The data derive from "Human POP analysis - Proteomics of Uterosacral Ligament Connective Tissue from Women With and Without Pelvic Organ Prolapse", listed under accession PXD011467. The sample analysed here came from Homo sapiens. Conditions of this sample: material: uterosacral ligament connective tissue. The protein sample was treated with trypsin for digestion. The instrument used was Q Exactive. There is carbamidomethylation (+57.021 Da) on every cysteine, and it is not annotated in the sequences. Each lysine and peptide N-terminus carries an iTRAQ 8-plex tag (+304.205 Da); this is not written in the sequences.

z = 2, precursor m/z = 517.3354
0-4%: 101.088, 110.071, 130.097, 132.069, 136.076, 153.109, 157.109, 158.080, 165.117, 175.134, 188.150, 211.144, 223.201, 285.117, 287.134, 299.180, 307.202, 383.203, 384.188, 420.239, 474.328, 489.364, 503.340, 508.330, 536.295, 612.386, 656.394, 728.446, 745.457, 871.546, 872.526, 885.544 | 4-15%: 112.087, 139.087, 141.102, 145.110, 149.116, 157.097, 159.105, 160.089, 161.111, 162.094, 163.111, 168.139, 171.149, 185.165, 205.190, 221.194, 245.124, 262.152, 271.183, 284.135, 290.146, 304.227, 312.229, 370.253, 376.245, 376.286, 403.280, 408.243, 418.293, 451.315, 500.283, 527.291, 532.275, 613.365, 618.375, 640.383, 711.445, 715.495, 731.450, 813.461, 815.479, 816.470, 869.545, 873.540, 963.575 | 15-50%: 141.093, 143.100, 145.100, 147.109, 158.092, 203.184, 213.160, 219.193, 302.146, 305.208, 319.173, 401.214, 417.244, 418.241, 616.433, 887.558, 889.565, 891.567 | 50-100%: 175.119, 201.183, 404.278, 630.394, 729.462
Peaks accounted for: 112.087: R-NH3 immonium; 157.109: y1-H2O; 158.092: y1-NH3; 175.119: y1; 245.124: y2-NH3; 262.152: y2; 302.146: y3-NH3; 312.229: internal IVV; 319.173: y3; 376.286: a1; 401.214: y4-NH3; 404.278: b1; 418.241: y4; 489.364: a2; 500.283: y5-NH3; 508.330: precursor-H2O++; 612.386: y6-H2O; 613.365: y6-NH3; 616.433: b3; 630.394: y6; 715.495: b4
Hits:
1. VIVVGSR [probable]
Modifications: only the fixed ones; Molecular formula: C39[13C]7H84N13[15N]O12; Monoisotopic mass: 1032.6598 Da; Explained intensity: 36%; Cleavages seen: 5 of 6